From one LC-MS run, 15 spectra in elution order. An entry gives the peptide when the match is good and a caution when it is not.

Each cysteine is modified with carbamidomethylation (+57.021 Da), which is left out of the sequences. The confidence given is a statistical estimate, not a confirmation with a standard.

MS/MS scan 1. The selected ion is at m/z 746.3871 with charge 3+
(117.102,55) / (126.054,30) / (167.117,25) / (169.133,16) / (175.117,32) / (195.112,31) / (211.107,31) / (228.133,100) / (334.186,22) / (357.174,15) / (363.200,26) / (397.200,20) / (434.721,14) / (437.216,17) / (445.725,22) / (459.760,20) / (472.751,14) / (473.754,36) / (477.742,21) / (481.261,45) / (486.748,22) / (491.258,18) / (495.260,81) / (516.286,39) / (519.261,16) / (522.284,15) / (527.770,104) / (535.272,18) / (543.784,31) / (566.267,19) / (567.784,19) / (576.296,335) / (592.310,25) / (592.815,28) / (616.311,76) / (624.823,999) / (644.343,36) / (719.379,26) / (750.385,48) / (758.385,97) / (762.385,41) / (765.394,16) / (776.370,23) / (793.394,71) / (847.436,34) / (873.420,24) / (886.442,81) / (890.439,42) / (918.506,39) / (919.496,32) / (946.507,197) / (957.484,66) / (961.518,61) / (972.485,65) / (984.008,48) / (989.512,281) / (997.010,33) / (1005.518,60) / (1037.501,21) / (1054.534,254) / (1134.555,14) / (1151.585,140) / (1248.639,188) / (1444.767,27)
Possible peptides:
1) VQEK(carb)QHPVPPPAQNQNQVR: 85%
Modifications: carbamylation on K4; Cleavages seen: 13 of 18; Taxon: Homo sapiens; Stretches of unproven order: V1-Q2, K4-H6, N16-V18
Assignments:
167.12  int(PP-CO)
175.12  y1
195.11  int(PP)
211.11  b2-NH3
228.13  b2
334.19  int(HPV)
357.17  b3
363.20  int(PPPA)
397.20  b6^2+
437.22  b7-NH3^2+
445.73  b7^2+
486.75  b8-NH3^2+
491.26  int(PPPAQ)
495.26  b8^2+
516.29  y4
519.26  y9-NH3^2+
527.77  y9^2+
535.27  b9-NH3^2+
543.78  b9^2+
566.27  int(EK(carb)QH)
567.78  y10-NH3^2+
576.30  y10^2+
592.31  b10^2+
592.82  b10^2+ isotope
616.31  y11-NH3^2+
624.82  y11^2+
644.34  y5
758.39  y6
765.39  a6
776.37  b6-NH3
793.39  b6
873.42  b7-NH3
886.44  y7
890.44  b7
957.48  y8
961.52  a8
972.49  b8-NH3
989.51  b8
997.01  y17-NH3^2+
1005.52  y17^2+
1037.50  y9-NH3
1054.53  y9
1134.56  y10-NH3
1151.59  y10
1248.64  y11
1444.77  y13

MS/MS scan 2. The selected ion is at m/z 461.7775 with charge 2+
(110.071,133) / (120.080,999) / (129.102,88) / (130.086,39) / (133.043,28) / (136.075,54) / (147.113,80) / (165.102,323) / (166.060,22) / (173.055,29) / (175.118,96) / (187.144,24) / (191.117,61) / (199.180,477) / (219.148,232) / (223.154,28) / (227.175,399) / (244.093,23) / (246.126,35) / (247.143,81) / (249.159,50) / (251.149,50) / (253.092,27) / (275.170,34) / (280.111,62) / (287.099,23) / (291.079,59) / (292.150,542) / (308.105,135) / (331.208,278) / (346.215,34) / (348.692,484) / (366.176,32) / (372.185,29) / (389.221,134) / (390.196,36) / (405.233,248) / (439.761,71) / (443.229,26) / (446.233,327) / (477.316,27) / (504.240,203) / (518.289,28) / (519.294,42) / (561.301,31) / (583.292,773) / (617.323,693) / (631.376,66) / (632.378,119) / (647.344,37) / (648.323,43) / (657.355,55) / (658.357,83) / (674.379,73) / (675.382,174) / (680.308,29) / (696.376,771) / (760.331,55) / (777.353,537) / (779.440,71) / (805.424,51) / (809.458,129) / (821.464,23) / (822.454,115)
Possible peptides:
1) LLIHDGVR: 99%
Modifications: none; Cleavages seen: 6 of 7; Taxon: Homo sapiens; Stretches of unproven order: G6-V7
Assignments:
110.07  imm(H)
173.06  int(DG)
175.12  y1
199.18  a2
223.15  int(IH-CO)
227.18  b2
251.15  int(IH)
253.09  int(HD)
292.15  y5^2+
331.21  y3
348.69  y6^2+
366.18  int(IHD)
405.23  y7^2+
446.23  y4
477.32  b4
583.29  y5
696.38  y6
809.46  y7

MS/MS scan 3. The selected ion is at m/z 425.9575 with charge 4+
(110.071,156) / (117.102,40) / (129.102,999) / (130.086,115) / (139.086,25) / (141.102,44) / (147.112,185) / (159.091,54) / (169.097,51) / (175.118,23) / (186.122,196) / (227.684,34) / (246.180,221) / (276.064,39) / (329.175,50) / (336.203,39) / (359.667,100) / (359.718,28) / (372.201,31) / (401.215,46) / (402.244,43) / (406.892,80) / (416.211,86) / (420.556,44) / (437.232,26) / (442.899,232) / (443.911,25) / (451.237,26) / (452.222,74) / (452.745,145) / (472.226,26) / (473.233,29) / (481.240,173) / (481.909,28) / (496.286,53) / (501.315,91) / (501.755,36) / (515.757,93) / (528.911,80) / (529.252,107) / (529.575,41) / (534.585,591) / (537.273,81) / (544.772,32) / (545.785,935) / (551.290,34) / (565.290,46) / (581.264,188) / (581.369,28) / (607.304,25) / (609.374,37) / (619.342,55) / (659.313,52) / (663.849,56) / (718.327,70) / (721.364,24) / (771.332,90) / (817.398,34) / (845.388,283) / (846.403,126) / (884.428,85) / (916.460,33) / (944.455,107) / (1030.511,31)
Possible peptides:
1) VCDIRPEIHENYR: 99%
Modifications: only the fixed ones; Cleavages seen: 10 of 12; Taxon: Homo sapiens; Stretches of unproven order: P6-E7, N11-Y12
Assignments:
110.07  imm(H)
175.12  y1
359.67  y5^2+
416.21  y6^2+
442.90  y10^3+
452.22  y3
481.24  y11^3+
496.29  int(IRPE)
529.25  y8^2+
534.59  y12^3+
581.26  y4
607.30  y9^2+
663.85  y10^2+
718.33  y5
721.36  y11^2+

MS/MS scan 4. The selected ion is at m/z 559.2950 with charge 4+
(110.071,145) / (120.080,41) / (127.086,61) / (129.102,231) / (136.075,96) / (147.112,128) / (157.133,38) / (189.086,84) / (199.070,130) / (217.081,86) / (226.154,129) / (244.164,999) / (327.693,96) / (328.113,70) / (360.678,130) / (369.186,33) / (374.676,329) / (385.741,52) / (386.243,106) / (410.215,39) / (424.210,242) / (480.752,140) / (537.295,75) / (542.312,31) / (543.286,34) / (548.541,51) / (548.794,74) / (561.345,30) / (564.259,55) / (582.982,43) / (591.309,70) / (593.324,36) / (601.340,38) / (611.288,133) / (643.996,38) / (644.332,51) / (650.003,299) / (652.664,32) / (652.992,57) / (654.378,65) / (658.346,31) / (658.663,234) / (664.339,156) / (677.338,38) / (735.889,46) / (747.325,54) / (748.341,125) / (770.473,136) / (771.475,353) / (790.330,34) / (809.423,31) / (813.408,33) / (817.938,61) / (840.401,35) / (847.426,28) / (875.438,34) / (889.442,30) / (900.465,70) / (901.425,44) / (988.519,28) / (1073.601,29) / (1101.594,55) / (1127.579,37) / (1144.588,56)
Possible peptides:
1) RPDNQHVILKPGDFK(carb)SDPK: 90%
Modifications: carbamylation on K15; Cleavages seen: 11 of 18; Taxon: Homo sapiens; Stretches of unproven order: R1-D3, N4-Q5, P11-D13, K15-D17
Assignments:
110.07  imm(H)
120.08  imm(F)
129.10  y1-H2O
147.11  y1
226.15  y2-H2O
244.16  y2
369.19  b3
374.68  b6^2+
424.21  b7^2+
480.75  b8^2+
537.30  b9^2+
601.34  b10^2+
611.29  b5
664.34  b17^3+
735.89  b13^2+
748.34  b6
809.42  b14^2+

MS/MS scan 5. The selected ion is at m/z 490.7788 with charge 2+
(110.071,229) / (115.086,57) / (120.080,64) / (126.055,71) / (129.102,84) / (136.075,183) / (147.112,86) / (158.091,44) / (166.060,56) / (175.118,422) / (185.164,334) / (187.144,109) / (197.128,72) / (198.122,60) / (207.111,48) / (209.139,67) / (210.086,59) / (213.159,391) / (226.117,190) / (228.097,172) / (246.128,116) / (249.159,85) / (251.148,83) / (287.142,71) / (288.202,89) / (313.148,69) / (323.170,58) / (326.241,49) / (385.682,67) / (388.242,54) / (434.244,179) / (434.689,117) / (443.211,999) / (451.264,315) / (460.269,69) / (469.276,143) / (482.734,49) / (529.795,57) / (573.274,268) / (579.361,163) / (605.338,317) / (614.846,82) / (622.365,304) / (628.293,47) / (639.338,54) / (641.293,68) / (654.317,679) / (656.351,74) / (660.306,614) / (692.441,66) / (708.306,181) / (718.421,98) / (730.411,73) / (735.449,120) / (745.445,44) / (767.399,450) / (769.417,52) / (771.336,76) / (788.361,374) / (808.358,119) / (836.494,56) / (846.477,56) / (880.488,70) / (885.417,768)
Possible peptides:
1) GSTIK(carb)YLR: 90%
Modifications: carbamylation on K5; Cleavages seen: 6 of 7; Taxon: Homo sapiens; Stretches of unproven order: G1-S2
Assignments:
136.08  imm(Y)
158.09  y1-NH3
175.12  y1
228.10  b3-H2O
288.20  y2
451.26  y3
605.34  y4-NH3
622.37  y4
718.42  y5-NH3
735.45  y5
836.49  y6

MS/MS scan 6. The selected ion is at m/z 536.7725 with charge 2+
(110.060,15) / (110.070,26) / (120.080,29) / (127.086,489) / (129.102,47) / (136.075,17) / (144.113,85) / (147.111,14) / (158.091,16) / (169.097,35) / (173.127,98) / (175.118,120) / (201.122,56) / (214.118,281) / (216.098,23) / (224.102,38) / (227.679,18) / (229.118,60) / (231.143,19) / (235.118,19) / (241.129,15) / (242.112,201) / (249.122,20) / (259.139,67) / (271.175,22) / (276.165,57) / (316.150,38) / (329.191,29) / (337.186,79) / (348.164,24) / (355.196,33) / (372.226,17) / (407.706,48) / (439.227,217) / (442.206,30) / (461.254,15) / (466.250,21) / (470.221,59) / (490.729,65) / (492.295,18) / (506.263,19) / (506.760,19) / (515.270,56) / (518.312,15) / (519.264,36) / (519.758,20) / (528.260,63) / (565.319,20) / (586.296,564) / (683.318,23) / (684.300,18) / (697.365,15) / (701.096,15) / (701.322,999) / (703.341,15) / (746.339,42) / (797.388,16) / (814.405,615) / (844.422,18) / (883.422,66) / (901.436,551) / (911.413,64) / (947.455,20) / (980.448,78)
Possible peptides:
1) K(carb)SLDFYTR: 85%
2) (carb)-KSLDFYTR: 5%
Modifications: carbamylation on K1; Cleavages seen: 7 of 7; Taxon: Homo sapiens; Stretches of unproven order: none
Assignments for the leading candidate:
120.08  imm(F)
136.08  imm(Y)
144.11  a1
158.09  y1-NH3
173.13  int(SL-CO)
175.12  y1
201.12  int(SL)
229.12  int(LD)
231.14  a2
241.13  b2-H2O
242.11  b2-NH3
259.14  b2
276.17  y2
316.15  int(SLD)
355.20  b3-NH3
372.23  b3
407.71  y6^2+
439.23  y3
470.22  b4-NH3
528.26  prec-NH3^2+
586.30  y4
684.30  y5-NH3
701.32  y5
814.41  y6
883.42  y7-H2O
901.44  y7

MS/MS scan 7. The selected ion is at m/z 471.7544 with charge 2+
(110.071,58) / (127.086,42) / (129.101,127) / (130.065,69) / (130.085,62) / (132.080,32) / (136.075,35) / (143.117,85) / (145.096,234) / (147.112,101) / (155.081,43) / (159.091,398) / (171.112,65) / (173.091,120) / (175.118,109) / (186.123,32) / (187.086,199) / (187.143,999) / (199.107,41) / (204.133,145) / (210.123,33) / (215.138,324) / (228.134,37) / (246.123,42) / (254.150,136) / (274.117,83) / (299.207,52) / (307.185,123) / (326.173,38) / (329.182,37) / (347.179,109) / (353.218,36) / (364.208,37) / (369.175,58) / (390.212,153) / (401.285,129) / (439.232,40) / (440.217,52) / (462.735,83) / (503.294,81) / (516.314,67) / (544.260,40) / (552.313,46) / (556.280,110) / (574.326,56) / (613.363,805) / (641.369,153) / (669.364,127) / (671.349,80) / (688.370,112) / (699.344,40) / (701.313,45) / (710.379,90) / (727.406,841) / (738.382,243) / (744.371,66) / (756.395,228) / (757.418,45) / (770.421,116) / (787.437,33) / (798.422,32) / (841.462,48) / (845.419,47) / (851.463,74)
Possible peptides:
1) TAVN(-nh3)ALWGK: 70%
Assignments:
129.10  y1-H2O
130.09  y1-NH3
145.10  a2
147.11  y1
155.08  b2-H2O
159.09  imm(W)
173.09  b2
186.12  y2-H2O
204.13  y2
254.15  b3-H2O
369.18  b4
390.21  y3
440.22  b5
503.29  y4
574.33  y5
671.35  y6
770.42  y7
841.46  y8

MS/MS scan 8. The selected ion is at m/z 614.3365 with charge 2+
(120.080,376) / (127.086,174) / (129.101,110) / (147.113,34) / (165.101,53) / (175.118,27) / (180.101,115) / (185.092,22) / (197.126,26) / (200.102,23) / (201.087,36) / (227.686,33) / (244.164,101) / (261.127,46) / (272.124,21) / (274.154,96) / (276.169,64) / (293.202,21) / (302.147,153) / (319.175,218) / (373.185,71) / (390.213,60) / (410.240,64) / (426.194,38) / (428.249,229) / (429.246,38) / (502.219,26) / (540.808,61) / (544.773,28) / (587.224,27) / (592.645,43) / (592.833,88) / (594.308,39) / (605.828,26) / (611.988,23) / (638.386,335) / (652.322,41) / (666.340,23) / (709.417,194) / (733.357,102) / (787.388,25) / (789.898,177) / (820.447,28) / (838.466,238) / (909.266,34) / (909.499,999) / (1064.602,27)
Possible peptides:
1) FK(carb)AEAPLPSPK: 90%
Modifications: carbamylation on K2; Cleavages seen: 8 of 10; Taxon: Homo sapiens; Stretches of unproven order: P6-L7, P8-S9
Assignments:
120.08  imm(F)
129.10  y1-H2O
147.11  y1
185.09  int(PS)
201.09  int(AE)
244.16  y2
272.12  int(AEA)
302.15  b2-NH3
319.18  b2
373.19  b3-NH3
390.21  b3
410.24  y4-H2O
428.25  y4
540.81  y10^2+
605.83  prec-NH3^2+
638.39  y6
709.42  y7
820.45  y8-H2O
838.47  y8
909.50  y9

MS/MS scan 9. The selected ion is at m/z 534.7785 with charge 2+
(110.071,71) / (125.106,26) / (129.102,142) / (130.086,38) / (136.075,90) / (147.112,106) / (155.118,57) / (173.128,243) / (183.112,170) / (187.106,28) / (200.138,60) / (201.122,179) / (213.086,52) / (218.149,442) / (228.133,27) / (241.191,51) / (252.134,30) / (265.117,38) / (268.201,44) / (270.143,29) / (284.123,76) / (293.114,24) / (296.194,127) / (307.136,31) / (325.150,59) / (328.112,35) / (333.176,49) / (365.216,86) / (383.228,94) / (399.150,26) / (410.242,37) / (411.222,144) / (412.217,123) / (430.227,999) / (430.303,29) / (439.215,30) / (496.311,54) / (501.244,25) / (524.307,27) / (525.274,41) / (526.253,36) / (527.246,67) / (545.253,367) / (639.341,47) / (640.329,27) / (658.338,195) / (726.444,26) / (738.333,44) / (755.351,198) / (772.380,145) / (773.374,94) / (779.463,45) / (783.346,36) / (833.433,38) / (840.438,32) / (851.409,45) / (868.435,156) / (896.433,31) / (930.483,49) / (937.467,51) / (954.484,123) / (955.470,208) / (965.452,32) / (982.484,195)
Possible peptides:
1) LSLN(-nh3)IDPDAK: 75%
Assignments:
129.10  y1-H2O
130.09  y1-NH3
147.11  y1
173.13  a2
183.11  b2-H2O
200.14  y2-H2O
201.12  b2
213.09  int(DP)
218.15  y2
284.12  int(PDA)
296.19  b3-H2O
328.11  int(DPD)
333.18  y3
383.23  a4
399.15  int(DPDA)
411.22  b4
412.22  y4-H2O
430.23  y4
439.22  int(LN(-nh3)ID)
496.31  a5
524.31  b5
527.25  y5-H2O
545.25  y5
640.33  y6-H2O
658.34  y6
738.33  y7-NH3
755.35  y7
851.41  b8
868.44  y8
937.47  y9-H2O
955.47  y9

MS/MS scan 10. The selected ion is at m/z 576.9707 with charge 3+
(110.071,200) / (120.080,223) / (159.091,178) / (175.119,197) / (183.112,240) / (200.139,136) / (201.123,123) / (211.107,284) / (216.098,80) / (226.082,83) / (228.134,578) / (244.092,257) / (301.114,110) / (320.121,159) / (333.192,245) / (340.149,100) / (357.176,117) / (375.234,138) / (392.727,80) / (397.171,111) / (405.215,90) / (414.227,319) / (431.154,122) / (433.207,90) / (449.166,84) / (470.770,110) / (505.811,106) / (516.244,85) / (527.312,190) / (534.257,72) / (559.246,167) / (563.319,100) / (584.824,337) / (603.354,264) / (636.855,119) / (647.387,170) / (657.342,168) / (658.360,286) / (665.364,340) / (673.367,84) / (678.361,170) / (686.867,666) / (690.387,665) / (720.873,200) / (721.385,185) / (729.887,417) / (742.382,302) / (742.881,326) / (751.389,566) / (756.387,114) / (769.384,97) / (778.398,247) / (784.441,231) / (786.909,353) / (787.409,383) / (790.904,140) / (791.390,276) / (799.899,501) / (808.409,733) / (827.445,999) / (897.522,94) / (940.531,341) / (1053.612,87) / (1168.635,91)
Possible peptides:
1) INEGFDLLHSGK(carb)SIR: 80%
Assignments:
110.07  imm(H)
120.08  imm(F)
175.12  y1
183.11  int(SI-H2O)
200.14  a2
201.12  int(SI)
211.11  b2-NH3
216.10  int(NE-CO)
226.08  int(NE-H2O)
228.13  b2
244.09  int(NE)
301.11  int(NEG)
320.12  int(GFD)
340.15  b3-NH3
357.18  b3
375.23  y3
397.17  b4-NH3
414.23  y7^2+
433.21  int(GFDL)
449.17  int(EGFD)
470.77  y8^2+
527.31  y9^2+
584.82  y10^2+
603.35  y5
658.36  y11^2+
673.37  y6-NH3
678.36  y12-NH3^2+
686.87  y12^2+
690.39  y6
742.38  y13-H2O^2+
742.88  y13-NH3^2+
751.39  y13^2+
769.38  b14-NH3^2+
799.90  y14-NH3^2+
808.41  y14^2+
827.45  y7
940.53  y8
1053.61  y9
1168.64  y10

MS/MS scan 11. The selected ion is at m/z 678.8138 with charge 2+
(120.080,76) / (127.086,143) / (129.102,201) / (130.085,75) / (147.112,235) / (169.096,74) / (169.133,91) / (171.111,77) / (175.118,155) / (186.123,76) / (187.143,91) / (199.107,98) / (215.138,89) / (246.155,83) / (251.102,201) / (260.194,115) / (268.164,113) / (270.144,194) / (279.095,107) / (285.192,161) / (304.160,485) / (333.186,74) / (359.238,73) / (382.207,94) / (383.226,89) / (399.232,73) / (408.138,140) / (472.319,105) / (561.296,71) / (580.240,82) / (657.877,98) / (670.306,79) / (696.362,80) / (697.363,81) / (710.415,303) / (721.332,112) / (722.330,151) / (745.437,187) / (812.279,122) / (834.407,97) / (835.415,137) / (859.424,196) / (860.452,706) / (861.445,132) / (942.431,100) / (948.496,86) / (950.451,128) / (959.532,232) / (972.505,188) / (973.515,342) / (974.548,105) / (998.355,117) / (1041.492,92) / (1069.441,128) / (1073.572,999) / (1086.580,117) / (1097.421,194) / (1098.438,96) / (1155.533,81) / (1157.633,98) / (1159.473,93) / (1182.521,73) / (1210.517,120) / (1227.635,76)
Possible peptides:
1) SNNVEMDWVLK plus a sodium ion in place of a proton (+21.982 Da), site not determined: 40%
Assignments:
129.10  y1-H2O
130.09  y1-NH3
147.11  y1
260.19  y2
670.31  prec-NH3^2+
812.28  b7
942.43  y7
998.36  b8
1041.49  y8
1097.42  b9
1155.53  y9
1210.52  b10

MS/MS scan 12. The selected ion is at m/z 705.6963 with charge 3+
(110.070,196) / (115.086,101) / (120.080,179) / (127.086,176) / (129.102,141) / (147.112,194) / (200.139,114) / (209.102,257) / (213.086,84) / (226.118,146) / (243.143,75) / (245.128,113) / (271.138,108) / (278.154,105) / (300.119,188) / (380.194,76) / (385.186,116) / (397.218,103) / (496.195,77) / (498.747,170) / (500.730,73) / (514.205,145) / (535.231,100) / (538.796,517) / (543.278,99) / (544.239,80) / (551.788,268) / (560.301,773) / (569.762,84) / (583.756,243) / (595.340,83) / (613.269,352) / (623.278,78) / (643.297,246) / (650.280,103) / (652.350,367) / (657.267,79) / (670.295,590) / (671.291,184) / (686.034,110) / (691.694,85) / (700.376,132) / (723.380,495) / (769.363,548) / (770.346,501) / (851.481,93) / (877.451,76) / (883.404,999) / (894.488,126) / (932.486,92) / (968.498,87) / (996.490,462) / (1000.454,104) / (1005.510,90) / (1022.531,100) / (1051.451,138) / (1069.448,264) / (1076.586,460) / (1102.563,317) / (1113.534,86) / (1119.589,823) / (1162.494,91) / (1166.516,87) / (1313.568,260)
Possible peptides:
1) AHSSMVGVNLPQK(carb)AGGFLMK: 90%
Modifications: carbamylation on K13; Cleavages seen: 13 of 19; Taxon: Homo sapiens; Stretches of unproven order: A1-H2, S3-M5, G15-L18
Assignments:
110.07  imm(H)
120.08  imm(F)
129.10  y1-H2O
147.11  y1
209.10  b2
226.12  int(PQ)
243.14  int(K(carb)A)
271.14  int(GVN)
278.15  y2
385.19  b8^2+
397.22  int(PQK(carb))
496.20  b5-H2O
498.75  b10^2+
514.21  b5
551.79  y10-NH3^2+
560.30  y10^2+
613.27  b6
652.35  y6
670.30  b7
723.38  y7
769.36  b8
877.45  y8-NH3
883.40  b9
894.49  y8
968.50  a10
996.49  b10
1005.51  y9-NH3
1022.53  y9
1102.56  y10-NH3
1119.59  y10

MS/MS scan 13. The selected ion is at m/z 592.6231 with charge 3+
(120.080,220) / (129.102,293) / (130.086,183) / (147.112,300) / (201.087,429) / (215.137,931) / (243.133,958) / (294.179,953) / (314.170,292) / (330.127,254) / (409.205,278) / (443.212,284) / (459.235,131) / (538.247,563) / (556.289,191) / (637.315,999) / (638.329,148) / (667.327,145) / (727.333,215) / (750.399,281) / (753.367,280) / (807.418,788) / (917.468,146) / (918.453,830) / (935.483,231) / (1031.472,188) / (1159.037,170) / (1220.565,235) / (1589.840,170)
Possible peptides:
1) LEAELGN(-nh3)MQGLVEDFK: 70%
Assignments:
120.08  imm(F)
129.10  y1-H2O
130.09  y1-NH3
147.11  y1
201.09  int(EA)
215.14  a2
243.13  b2
294.18  y2
314.17  b3
330.13  int(EAE)
409.21  y3
443.21  b4
459.24  y8-H2O^2+
538.25  y4
556.29  b5
637.32  y5
667.33  y12^2+
750.40  y6
807.42  y7
917.47  y8-H2O
918.45  y8-NH3
935.48  y8
1220.57  y11

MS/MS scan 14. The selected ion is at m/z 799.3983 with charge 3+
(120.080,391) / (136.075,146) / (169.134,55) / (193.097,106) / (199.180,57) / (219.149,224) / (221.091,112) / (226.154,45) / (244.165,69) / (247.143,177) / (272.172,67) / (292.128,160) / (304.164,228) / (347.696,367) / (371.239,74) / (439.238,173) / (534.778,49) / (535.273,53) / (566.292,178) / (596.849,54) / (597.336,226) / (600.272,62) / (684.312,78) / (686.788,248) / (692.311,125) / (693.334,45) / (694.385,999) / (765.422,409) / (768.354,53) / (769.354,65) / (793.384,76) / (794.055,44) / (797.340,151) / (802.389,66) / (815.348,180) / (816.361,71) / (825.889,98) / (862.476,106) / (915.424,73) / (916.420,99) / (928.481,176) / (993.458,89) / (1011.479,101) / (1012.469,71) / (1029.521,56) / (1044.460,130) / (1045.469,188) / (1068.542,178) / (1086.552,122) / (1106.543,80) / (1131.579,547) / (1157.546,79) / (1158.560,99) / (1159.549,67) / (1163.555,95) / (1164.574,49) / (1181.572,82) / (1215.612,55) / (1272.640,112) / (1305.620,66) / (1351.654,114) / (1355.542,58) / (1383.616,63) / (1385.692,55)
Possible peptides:
1) LNDGHFMPVLGFGT(-h2o)YAPPEVPR: 80%
Assignments:
120.08  imm(F)
136.08  imm(Y)
272.17  y2
347.70  y6^2+
371.24  y3
534.78  y10^2+
597.34  y5
684.31  b6
693.33  b13^2+
694.39  y6
765.42  y7
793.38  prec-H2O^3+
797.34  b7-H2O
815.35  b7
928.48  y8
993.46  b9-H2O
1011.48  b9
1068.54  y10
1106.54  b10-H2O
1163.56  b11-H2O
1181.57  b11
1215.61  y11
1272.64  y12

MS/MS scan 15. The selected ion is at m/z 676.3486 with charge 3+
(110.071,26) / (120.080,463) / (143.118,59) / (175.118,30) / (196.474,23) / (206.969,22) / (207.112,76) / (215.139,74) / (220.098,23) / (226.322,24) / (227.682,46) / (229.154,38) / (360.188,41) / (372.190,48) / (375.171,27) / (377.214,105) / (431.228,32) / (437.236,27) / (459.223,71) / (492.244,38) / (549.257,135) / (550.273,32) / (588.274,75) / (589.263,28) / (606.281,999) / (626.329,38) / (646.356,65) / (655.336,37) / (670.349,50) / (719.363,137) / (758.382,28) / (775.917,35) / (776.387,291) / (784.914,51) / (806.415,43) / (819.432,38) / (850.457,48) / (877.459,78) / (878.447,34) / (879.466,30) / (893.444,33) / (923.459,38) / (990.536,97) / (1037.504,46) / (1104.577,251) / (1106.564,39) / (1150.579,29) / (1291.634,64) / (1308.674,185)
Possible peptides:
1) E(-h2o)LFSPLHALNFGIGGDTTR: 60%
2) ELFS(-h2o)PLHALNFGIGGDTTR: 25%
Taxon: Homo sapiens
Assignments for the leading candidate:
110.07  imm(H)
120.08  imm(F)
175.12  y1
207.11  b2-H2O
360.19  y7^2+
372.19  b3
377.21  y3
431.23  a4
459.22  b4
492.24  y4
549.26  y5
588.27  y6-H2O
589.26  y6-NH3
606.28  y6
626.33  b11^2+
670.35  prec-H2O^3+
719.36  y7
758.38  y8-H2O
775.92  y15-H2O^2+
776.39  y8
784.91  y15^2+
806.42  b7
819.43  y16-H2O^2+
877.46  b8
893.44  y17-NH3^2+
923.46  y9
990.54  b9
1037.50  y10
1104.58  b10
1150.58  y11
1291.63  b12-NH3
1308.67  b12

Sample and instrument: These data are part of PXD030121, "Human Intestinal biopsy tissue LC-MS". Biological source: Homo sapiens. Sample details: material: colon biopsy tissue; clinical group: severe ulcerative colitis; treatment: none (no infliximab history). Digest: trypsin. How were the spectra acquired? On Orbitrap Exploris 480, using HCD.